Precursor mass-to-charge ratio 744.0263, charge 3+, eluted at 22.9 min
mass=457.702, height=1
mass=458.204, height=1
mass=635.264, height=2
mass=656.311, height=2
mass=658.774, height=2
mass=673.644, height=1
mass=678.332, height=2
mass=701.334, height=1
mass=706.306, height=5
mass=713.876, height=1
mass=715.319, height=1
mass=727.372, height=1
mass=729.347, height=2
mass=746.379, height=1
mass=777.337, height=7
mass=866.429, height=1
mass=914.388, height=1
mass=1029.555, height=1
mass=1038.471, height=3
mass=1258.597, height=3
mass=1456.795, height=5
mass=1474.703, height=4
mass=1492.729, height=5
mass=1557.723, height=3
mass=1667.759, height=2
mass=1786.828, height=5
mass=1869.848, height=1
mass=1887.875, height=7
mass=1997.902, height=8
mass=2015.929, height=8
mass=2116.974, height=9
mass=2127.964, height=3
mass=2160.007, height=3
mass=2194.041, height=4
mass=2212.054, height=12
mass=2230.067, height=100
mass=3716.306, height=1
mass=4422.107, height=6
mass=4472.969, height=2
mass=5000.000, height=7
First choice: LTQTTQKLDEASHAADESER (0.99)
Modifications: none; Monoisotopic mass: 2229.0509 Da; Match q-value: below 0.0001
What each peak is: {"precursor": 2230.067, "y19": 2116.974, "y18": 2015.929, "y18-H2O": 1997.902, "y17": 1887.875, "y7": 777.337, "y6": 706.306, "y16": 1786.828, "y14": 1557.723, "y15-H2O": 1667.759, "y5": 635.264, "y12²⁺": 658.774, "b13²⁺": 727.372, "y13²⁺": 715.319, "y17-H2O": 1869.848, "y8²⁺": 457.702, "y8": 914.388, "b9": 1029.555}

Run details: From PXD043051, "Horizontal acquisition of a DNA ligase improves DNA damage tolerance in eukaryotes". The sample originates from Adineta vaga. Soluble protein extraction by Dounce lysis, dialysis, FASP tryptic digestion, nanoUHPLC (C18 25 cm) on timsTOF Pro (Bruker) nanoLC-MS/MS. Sample details: material: whole animal soluble protein extract. The peptides result from digestion with trypsin. Spectra from timsTOF Pro.